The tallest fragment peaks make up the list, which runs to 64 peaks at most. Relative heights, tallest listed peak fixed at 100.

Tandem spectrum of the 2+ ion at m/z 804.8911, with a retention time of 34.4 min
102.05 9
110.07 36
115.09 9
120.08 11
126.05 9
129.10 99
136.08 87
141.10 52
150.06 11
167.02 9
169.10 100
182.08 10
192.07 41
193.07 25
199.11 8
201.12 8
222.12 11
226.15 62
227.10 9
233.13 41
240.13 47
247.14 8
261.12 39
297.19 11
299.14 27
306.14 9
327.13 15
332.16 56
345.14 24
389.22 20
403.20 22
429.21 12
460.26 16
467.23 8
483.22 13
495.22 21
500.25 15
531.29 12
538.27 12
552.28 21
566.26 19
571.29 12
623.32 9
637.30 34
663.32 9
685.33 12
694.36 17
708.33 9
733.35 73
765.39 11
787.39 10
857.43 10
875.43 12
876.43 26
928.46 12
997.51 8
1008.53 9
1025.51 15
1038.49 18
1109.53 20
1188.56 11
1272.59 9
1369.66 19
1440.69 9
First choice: APAPYAYAAPKYYY
Confidence: confident, 99%
Modified residues: none
Formula: C81H105N15O20
Theoretical neutral mass: 1607.7660 Da
Explained intensity: 56%
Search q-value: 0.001
Measured neutral mass: 1607.768 Da
Marked peaks: 182.08 y1, 345.14 y2, 733.35 y5, 875.43 y7, 1038.49 y8, 1109.53 y9, 1272.59 y10, 1369.66 y11, 685.33 y11++, 1440.69 y12, 169.10 b2, 240.13 b3, 500.25 b5, 571.29 b6, 876.43 b9, 327.13 y2-H2O, 222.12 b3-H2O, 141.10 a2, 297.19 int. APK, 306.14 int. AYA, 332.16 int. APY, 389.22 int. PKY, 403.20 int. APYA, 429.21 int. PAPY, 460.26 int. APKY, 495.22 int. PYAY, 552.28 int. PKYY, 566.26 int. PYAYA, 637.30 int. PYAYAA, 136.08 imm Y

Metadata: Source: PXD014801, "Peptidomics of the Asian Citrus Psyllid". Organism: Diaphorina citri. There was no protease digestion in this experiment. The data come from Orbitrap Fusion Lumos.